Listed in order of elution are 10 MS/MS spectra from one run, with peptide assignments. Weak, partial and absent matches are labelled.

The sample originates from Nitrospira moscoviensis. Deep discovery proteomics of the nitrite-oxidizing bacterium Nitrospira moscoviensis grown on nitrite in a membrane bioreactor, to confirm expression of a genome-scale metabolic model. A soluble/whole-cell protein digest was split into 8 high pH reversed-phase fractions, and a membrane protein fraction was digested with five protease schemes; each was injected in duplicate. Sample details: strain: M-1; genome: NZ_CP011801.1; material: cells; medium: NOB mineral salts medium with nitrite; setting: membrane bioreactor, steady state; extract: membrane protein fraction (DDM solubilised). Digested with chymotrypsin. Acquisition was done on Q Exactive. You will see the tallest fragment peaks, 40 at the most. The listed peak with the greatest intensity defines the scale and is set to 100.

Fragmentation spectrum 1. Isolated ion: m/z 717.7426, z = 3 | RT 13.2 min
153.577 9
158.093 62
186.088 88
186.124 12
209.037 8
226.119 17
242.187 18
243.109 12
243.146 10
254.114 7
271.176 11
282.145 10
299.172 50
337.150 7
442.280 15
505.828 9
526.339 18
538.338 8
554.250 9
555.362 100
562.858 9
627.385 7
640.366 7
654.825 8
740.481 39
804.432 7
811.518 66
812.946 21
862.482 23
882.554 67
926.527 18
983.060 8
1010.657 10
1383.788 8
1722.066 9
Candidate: NALKVNQEENKAAGKPAVRL picked at isotope +1 99%
Modifications: none
Backbone bonds with an ion: 10 of 19
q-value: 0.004
Protein's organism: Nitrospira moscoviensis
Assigned peaks:
153.577 9 none
158.093 62 a2
186.088 88 b2
186.124 12 GK internal
209.037 8 none
226.119 17 none
242.187 18 LK internal
243.109 12 NQ internal
243.146 10 NK internal
254.114 7 none
271.176 11 a3
282.145 10 b3-NH3
299.172 50 b3
337.150 7 none
442.280 15 none
505.828 9 y10^2+
526.339 18 b5
538.338 8 y5-NH3
554.250 9 none
555.362 100 y5
562.858 9 y11^2+
627.385 7 none
640.366 7 none
654.825 8 none
740.481 39 y7
804.432 7 y15-NH3^2+
811.518 66 y8
812.946 21 y15^2+
862.482 23 y16^2+
882.554 67 y9
926.527 18 y17^2+
983.060 8 y18^2+
1010.657 10 y10
1383.788 8 none
1722.066 9 none

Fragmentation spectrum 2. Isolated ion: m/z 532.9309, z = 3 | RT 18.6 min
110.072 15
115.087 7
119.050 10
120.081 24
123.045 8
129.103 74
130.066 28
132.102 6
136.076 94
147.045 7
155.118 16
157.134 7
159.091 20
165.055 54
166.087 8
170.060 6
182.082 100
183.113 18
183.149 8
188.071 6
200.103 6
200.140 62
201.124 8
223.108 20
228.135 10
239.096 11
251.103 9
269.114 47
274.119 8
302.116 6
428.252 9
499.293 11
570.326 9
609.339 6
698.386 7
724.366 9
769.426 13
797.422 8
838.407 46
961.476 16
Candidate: KAEVAAQAKDWESY picked at isotope +1 99%
Modifications: none
Backbone bonds with an ion: 8 of 13
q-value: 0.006
Protein's organism: Nitrospira moscoviensis
Assigned peaks:
110.072 15 none
115.087 7 none
119.050 10 none
120.081 24 none
123.045 8 none
129.103 74 none
130.066 28 none
132.102 6 none
136.076 94 immonium Y
147.045 7 none
155.118 16 none
157.134 7 none
159.091 20 immonium W
165.055 54 none
166.087 8 none
170.060 6 none
182.082 100 y1
183.113 18 b2-NH3
183.149 8 none
188.071 6 none
200.103 6 AQ internal
200.140 62 b2
201.124 8 none
223.108 20 none
228.135 10 none
239.096 11 none
251.103 9 y2-H2O
269.114 47 y2
274.119 8 DW-CO internal
302.116 6 DW internal
428.252 9 b4
499.293 11 b5
570.326 9 b6
609.339 6 none
698.386 7 b7
724.366 9 none
769.426 13 b8
797.422 8 none
838.407 46 none
961.476 16 none

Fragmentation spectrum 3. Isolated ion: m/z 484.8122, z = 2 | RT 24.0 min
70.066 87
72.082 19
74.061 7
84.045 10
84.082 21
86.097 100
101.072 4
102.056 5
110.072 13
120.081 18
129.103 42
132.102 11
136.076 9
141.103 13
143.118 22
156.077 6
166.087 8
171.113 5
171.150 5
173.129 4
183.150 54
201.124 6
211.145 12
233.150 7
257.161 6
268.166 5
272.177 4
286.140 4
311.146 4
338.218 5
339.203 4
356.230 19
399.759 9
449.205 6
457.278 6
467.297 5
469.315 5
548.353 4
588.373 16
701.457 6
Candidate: GLPIGAKVTL 85% or other 15%
Modifications: none
Precursor error: +3.3 ppm
Backbone bonds with an ion: 5 of 9
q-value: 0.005
Protein's organism: Nitrospira moscoviensis
Peptide ends: one end was not made by the enzyme
Assigned peaks:
70.066 87 immonium P
72.082 19 immonium V
74.061 7 immonium T
84.045 10 none
84.082 21 immonium K-NH3
86.097 100 immonium L/I
101.072 4 none
102.056 5 none
110.072 13 none
120.081 18 none
129.103 42 none
132.102 11 y1
136.076 9 none
141.103 13 none
143.118 22 a2
156.077 6 none
166.087 8 none
171.113 5 b2
171.150 5 none
173.129 4 VT-CO internal
183.150 54 LP-CO internal
201.124 6 VT internal
211.145 12 LP internal
233.150 7 y2
257.161 6 GAK internal
268.166 5 b3
272.177 4 none
286.140 4 none
311.146 4 none
338.218 5 none
339.203 4 PIGA internal
356.230 19 GAKV internal
399.759 9 y8^2+
449.205 6 none
457.278 6 none
467.297 5 PIGAK internal
469.315 5 none
548.353 4 none
588.373 16 y6
701.457 6 y7

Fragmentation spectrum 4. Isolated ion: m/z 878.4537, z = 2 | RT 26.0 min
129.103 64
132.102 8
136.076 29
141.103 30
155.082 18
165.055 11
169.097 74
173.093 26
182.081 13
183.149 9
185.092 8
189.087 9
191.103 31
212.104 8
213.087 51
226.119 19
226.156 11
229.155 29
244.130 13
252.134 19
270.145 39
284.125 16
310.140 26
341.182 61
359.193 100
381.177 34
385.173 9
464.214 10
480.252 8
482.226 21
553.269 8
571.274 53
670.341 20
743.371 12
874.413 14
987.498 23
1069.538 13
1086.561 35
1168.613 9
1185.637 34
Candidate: KAINNSDMLVVPDPATA 90%
Modifications: none
Precursor error: +3.2 ppm
Backbone bonds with an ion: 7 of 16
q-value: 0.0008
Protein's organism: Nitrospira moscoviensis
Peptide ends: one end was not made by the enzyme
Assigned peaks:
129.103 64 none
132.102 8 none
136.076 29 none
141.103 30 PA-CO internal
155.082 18 none
165.055 11 none
169.097 74 PA internal
173.093 26 y2-H2O
182.081 13 none
183.149 9 none
185.092 8 PD-CO internal
189.087 9 none
191.103 31 y2
212.104 8 none
213.087 51 PD internal
226.119 19 none
226.156 11 none
229.155 29 none
244.130 13 y3-H2O
252.134 19 PAT-H2O internal
270.145 39 PAT internal
284.125 16 DPA internal
310.140 26 PDP internal
341.182 61 y4-H2O
359.193 100 y4
381.177 34 PDPA internal
385.173 9 DPAT internal
464.214 10 none
480.252 8 none
482.226 21 PDPAT internal
553.269 8 y6-H2O
571.274 53 y6
670.341 20 y7
743.371 12 b7
874.413 14 b8
987.498 23 b9
1069.538 13 b10-NH3
1086.561 35 b10
1168.613 9 b11-NH3
1185.637 34 b11

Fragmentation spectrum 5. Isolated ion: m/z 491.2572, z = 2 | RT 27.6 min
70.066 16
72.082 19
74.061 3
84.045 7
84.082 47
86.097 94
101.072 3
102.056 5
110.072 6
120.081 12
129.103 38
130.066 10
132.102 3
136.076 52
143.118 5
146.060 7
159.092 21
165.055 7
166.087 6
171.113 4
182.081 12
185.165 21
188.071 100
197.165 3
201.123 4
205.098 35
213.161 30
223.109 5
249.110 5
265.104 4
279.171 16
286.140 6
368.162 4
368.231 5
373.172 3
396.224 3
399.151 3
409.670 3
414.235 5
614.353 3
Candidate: KLGDISYW 60% or other 40%
Assigned peaks:
70.066 16 none
72.082 19 none
74.061 3 none
84.045 7 none
84.082 47 immonium K-NH3
86.097 94 immonium L/I
101.072 3 none
102.056 5 none
110.072 6 none
120.081 12 none
129.103 38 none
130.066 10 none
132.102 3 none
136.076 52 immonium Y
143.118 5 none
146.060 7 none
159.092 21 immonium W
165.055 7 none
166.087 6 none
171.113 4 none
182.081 12 none
185.165 21 none
188.071 100 none
197.165 3 none
201.123 4 none
205.098 35 y1
213.161 30 none
223.109 5 none
249.110 5 none
265.104 4 none
279.171 16 none
286.140 6 LGD internal
368.162 4 y2
368.231 5 none
373.172 3 GDIS internal
396.224 3 b4-H2O
399.151 3 none
409.670 3 none
414.235 5 b4
614.353 3 b6

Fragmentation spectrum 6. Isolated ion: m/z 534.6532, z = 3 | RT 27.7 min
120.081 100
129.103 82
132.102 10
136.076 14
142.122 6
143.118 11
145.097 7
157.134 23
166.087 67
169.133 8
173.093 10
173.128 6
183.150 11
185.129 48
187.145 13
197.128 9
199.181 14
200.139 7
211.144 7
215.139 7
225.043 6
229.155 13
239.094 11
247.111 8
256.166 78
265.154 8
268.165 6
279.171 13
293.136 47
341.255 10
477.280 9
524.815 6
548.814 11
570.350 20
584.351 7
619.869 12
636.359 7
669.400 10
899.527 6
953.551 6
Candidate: no confident match

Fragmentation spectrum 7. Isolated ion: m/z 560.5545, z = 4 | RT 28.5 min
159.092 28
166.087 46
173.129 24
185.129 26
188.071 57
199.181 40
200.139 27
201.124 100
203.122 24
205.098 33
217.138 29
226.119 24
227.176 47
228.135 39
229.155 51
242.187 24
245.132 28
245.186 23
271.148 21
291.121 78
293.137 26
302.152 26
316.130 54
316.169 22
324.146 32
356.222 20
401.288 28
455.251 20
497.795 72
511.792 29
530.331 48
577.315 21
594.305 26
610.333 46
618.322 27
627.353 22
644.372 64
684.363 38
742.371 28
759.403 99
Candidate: RPQIDKGNIMVDLN(+0.98)NERLL 90% or RPQIDKGNIMVDLNN(+0.98)ERLL 10%
Localization is not certain.
Modifications: deamidation on N14
Precursor error: +4.4 ppm
Backbone bonds with an ion: 10 of 18
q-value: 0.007
Protein's organism: Nitrospira moscoviensis
Assigned peaks (top candidate):
159.092 28 none
166.087 46 none
173.129 24 none
185.129 26 none
188.071 57 none
199.181 40 none
200.139 27 none
201.124 100 none
203.122 24 none
205.098 33 none
217.138 29 none
226.119 24 none
227.176 47 y2-H2O
228.135 39 none
229.155 51 none
242.187 24 none
245.132 28 none
245.186 23 y2
271.148 21 none
291.121 78 none
293.137 26 none
302.152 26 none
316.130 54 none
316.169 22 none
324.146 32 none
356.222 20 none
401.288 28 y3
455.251 20 b8^2+
497.795 72 none
511.792 29 b9^2+
530.331 48 y4
577.315 21 b10^2+
594.305 26 none
610.333 46 b5
618.322 27 none
627.353 22 y5-NH3
644.372 64 y5
684.363 38 b12^2+
742.371 28 y6-NH3
759.403 99 y6

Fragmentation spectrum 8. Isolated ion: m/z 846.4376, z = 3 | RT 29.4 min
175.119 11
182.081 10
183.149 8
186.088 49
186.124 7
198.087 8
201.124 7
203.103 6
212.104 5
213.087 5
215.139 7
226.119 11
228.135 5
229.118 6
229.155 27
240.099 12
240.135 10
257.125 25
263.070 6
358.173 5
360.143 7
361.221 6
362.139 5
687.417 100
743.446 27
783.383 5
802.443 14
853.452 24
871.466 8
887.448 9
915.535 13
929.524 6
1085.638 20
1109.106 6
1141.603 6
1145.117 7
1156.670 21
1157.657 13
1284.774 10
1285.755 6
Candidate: NAATEEYVDM(+15.99)IKAGIIDPTKVSR 99%
Modifications: oxidation on M10
Precursor error: +2.6 ppm
Backbone bonds with an ion: 11 of 22
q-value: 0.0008
Protein's organism: Nitrospira moscoviensis
Peptide ends: one end was not made by the enzyme
Assigned peaks:
175.119 11 y1
182.081 10 none
183.149 8 none
186.088 49 b2
186.124 7 none
198.087 8 none
201.124 7 ID-CO internal
203.103 6 none
212.104 5 none
213.087 5 DP internal
215.139 7 none
226.119 11 none
228.135 5 none
229.118 6 ID internal
229.155 27 none
240.099 12 b3-NH3
240.135 10 none
257.125 25 b3
263.070 6 DM(+15.99) internal
358.173 5 b4
360.143 7 TEE internal
361.221 6 y3
362.139 5 VDM(+15.99) internal
687.417 100 y6
743.446 27 none
783.383 5 none
802.443 14 y7
853.452 24 none
871.466 8 none
887.448 9 none
915.535 13 y8
929.524 6 none
1085.638 20 y10
1109.106 6 none
1141.603 6 none
1145.117 7 none
1156.670 21 y11
1157.657 13 none
1284.774 10 y12
1285.755 6 none

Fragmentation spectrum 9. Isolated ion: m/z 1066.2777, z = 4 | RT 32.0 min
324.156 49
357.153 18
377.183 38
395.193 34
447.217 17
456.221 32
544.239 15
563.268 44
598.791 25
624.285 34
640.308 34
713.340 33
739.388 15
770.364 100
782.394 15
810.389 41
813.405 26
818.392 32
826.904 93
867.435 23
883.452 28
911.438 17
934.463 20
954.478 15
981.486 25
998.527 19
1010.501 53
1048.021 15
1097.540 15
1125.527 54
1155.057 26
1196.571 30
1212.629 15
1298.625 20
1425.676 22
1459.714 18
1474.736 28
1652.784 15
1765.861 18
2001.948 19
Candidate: DQRSHSVTVDATQNLITGGNVDLNYSPARSNVNQNVATGF picked at isotope +2 85% or other 15%
Modifications: none
Backbone bonds with an ion: 16 of 39
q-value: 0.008
Protein's organism: Nitrospira moscoviensis
Assigned peaks:
324.156 49 y3
357.153 18 NQN internal
377.183 38 y4-H2O
395.193 34 y4
447.217 17 b8-H2O^2+
456.221 32 b8^2+
544.239 15 none
563.268 44 b10^2+
598.791 25 b11^2+
624.285 34 b5
640.308 34 b12-H2O^2+
713.340 33 b13^2+
739.388 15 none
770.364 100 b14^2+
782.394 15 a7
810.389 41 b7
813.405 26 none
818.392 32 b15-NH3^2+
826.904 93 b15^2+
867.435 23 none
883.452 28 b16^2+
911.438 17 b8
934.463 20 none
954.478 15 none
981.486 25 none
998.527 19 none
1010.501 53 b9
1048.021 15 b20^2+
1097.540 15 b21^2+
1125.527 54 b10
1155.057 26 b22^2+
1196.571 30 b11
1212.629 15 none
1298.625 20 none
1425.676 22 b13
1459.714 18 none
1474.736 28 y14
1652.784 15 b15
1765.861 18 b16
2001.948 19 none

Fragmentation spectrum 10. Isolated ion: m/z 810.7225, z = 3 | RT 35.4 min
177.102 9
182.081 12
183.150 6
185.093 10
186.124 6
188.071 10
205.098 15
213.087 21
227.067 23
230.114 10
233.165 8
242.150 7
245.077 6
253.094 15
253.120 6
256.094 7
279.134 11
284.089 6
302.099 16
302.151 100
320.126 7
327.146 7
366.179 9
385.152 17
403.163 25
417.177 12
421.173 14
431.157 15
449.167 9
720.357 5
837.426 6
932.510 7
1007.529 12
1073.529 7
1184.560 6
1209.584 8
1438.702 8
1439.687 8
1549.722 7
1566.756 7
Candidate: EDGFIQTQSDGLSRLDIHDPW picked at isotope +1 90%
Modifications: none
Backbone bonds with an ion: 6 of 20
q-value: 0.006
Protein's organism: Nitrospira moscoviensis
Assigned peaks:
177.102 9 none
182.081 12 none
183.150 6 none
185.093 10 DP-CO internal
186.124 6 none
188.071 10 none
205.098 15 y1
213.087 21 DP internal
227.067 23 b2-H2O
230.114 10 QT internal
233.165 8 none
242.150 7 IQ internal
245.077 6 b2
253.094 15 HD internal
253.120 6 none
256.094 7 none
279.134 11 none
284.089 6 b3-H2O
302.099 16 b3
302.151 100 y2
320.126 7 DGF internal
327.146 7 none
366.179 9 DIH internal
385.152 17 none
403.163 25 none
417.177 12 y3
421.173 14 a4
431.157 15 b4-H2O
449.167 9 b4
720.357 5 none
837.426 6 none
932.510 7 none
1007.529 12 none
1073.529 7 none
1184.560 6 none
1209.584 8 none
1438.702 8 none
1439.687 8 none
1549.722 7 none
1566.756 7 none